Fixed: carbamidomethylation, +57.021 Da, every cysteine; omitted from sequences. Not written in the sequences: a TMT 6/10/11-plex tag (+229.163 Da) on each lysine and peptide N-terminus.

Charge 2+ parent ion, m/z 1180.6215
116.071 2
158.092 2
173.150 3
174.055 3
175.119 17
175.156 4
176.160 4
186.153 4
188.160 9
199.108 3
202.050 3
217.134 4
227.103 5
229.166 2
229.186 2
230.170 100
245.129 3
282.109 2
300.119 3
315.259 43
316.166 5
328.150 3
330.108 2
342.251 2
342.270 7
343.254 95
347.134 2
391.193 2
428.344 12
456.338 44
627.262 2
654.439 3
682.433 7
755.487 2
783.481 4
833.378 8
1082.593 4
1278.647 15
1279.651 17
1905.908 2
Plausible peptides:
1. LLPETPSDPFAIW[Dioxidation]QITDR (low, 40%)
Fragment ions: 158.092 y1-NH3, 175.119 y1, 199.108 internal TP, 217.134 internal PF-CO, 227.103 internal PE, 230.170 intact tag, 245.129 internal PF, 282.109 internal PSD-H2O, 300.119 internal PSD, 315.259 a1, 316.166 internal PFA, 328.150 internal PET, 343.254 b1, 347.134 internal W[Dioxidation]Q, 391.193 y3, 428.344 a2, 456.338 b2, 627.262 internal PETPSD, 654.439 a4, 682.433 b4, 755.487 a5, 783.481 b5, 833.378 y6-NH3, 1082.593 b8, 1278.647 y10, 1279.651 y10 isotope

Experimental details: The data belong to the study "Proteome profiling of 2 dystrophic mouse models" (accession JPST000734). The biological source of the sample is Mus musculus. Recorded for this sample: strain: C57BL/6 background; material: tibialis anterior muscle; health: mixed: healthy and Duchenne muscular dystrophy models; time: 80 weeks of age; multiplexed genotypes: wild type, mdx, mdx52 (3 mice each); fraction: IEF fraction 14. Proteolysis: trypsin. The fragmentation method was HCD, and the measurements were made on Q Exactive.